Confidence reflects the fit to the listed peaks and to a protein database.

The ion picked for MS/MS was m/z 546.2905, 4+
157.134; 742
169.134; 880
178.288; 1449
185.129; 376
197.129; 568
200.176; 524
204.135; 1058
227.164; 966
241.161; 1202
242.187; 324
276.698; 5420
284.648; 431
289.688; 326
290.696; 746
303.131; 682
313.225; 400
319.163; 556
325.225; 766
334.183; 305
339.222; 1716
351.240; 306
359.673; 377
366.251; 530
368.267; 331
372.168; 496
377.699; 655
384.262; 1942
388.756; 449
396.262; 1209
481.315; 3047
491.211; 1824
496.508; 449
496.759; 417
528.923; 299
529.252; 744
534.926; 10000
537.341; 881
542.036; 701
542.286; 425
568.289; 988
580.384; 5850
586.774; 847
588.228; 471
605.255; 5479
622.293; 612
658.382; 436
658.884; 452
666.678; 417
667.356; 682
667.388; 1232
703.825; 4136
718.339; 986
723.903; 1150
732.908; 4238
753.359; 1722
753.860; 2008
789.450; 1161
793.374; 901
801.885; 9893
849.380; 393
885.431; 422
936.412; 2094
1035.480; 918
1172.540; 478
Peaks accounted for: 157.134 = a2, 169.134 = int(PV-CO), 185.129 = b2, 197.129 = int(PV), 204.135 = y2, 241.161 = b5^2, 242.187 = int(LK), 290.696 = b6^2, 303.131 = y6^2, 313.225 = b3, 319.163 = y3, 339.222 = b7^2, 359.673 = y7^2, 366.251 = b4-H2O, 372.168 = int(YAH), 384.262 = b4, 388.756 = b8^2, 396.262 = int(KAPV), 481.315 = b5, 491.211 = y5, 534.926 = y15^3, 542.036 = parent-NH3^4, 542.286 = parent-NH3^4 isotope, 568.289 = int(PVYAH), 580.384 = b6, 586.774 = y11^2, 588.228 = y6-NH3, 605.255 = y6, 622.293 = y12^2, 658.382 = b13-H2O^2, 658.884 = b13-H2O^2 isotope, 666.678 = y19^3, 667.356 = int(PVYAHV), 667.388 = b13^2, 703.825 = y13^2, 718.339 = y7, 723.903 = b14-H2O^2, 732.908 = b14^2, 753.359 = y14^2, 753.860 = y14^2 isotope, 789.450 = b15^2, 793.374 = y15-NH3^2, 801.885 = y15^2, 849.380 = y8, 936.412 = y9, 1035.480 = y10, 1172.540 = y11
Top candidate: ALKAPVPVYAHVSMINGDDGK (0.99)
Molecular formula: C97H156N26O29S
Backbone bonds with an ion: 17 of 20
Organism: Escherichia coli
Stretches of unproven order: A1-L2, G17-D18, G20-K21

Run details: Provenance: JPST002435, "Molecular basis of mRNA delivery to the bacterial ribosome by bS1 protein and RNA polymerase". Sample species: Escherichia coli. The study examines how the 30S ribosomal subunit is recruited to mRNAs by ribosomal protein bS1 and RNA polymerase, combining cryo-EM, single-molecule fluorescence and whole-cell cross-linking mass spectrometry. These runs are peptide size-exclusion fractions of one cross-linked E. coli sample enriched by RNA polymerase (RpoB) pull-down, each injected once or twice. Recorded for this sample: fraction: peptide SEC fraction 8. Proteins were digested with trypsin. MS instrument: Orbitrap Fusion Lumos | fragmentation: HCD.